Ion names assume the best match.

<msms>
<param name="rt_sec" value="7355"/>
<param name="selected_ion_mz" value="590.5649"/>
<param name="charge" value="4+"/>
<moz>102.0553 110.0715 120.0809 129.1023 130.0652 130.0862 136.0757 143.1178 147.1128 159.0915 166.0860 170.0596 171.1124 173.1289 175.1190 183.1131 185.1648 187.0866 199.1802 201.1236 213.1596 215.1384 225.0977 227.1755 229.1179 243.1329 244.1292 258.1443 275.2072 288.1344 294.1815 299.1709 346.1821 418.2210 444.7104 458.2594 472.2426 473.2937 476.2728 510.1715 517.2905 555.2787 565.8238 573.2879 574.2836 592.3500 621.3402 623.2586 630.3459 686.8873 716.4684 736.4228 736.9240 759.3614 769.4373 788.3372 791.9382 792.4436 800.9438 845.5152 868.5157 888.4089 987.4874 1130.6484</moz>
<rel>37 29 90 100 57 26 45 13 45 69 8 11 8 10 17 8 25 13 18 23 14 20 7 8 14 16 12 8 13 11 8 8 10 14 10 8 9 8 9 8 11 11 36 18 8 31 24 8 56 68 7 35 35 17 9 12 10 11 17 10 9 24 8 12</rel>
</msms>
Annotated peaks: immonium E 102.0553, y1-H2O 129.1023, y1-NH3 130.0862, y1 147.1128, immonium W 159.0915, int. VT-CO 173.1289, int. VT-H2O 183.1131, int. VL-CO 185.1648, b3++ 187.0866, int. VT 201.1236, int. VL 213.1596, int. LE-CO 215.1384, int. EV 229.1179, int. LE 243.1329, b2 244.1292, int. KE 258.1443, y2 275.2072, int. TW 288.1344, b7++ 444.7104, y12+++ 458.2594, b4 472.2426, b5-H2O 555.2787, y10++ 565.8238, b5 573.2879, y11-H2O++ 621.3402, y11++ 630.3459, y12++ 686.8873, y6 716.4684, y13++ 736.4228, y13++ 13C 736.9240, b6 759.3614, y14-H2O++ 791.9382, y14-H2O++ 13C 792.4436, y14++ 800.9438, y7 845.5152, b7 888.4089, b8 987.4874, y10 1130.6484
Suggested sequence: N[+0.9840]KEVTWEVLEGEVEKEALKK [almost certain, 99%]
Mods: deamidation on N1
Intensity explained: 66%
Bond coverage: 13 of 19
From protein: Lupus La protein (SSB, P05455)
Residues: 298-317
Species: Homo sapiens
Precursor neutral mass: 2358.230 Da

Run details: Derived from Homo sapiens. Experimental condition: strain: primary erythroid progenitor (CFU-E) cells; material: whole cell lysate; clinical group: healthy donor; treatment: unstimulated, growth factor deprived; method: label-free LC-MS/MS, Q Exactive. Proteins were cut into peptides with trypsin. Method used for fragmentation: HCD.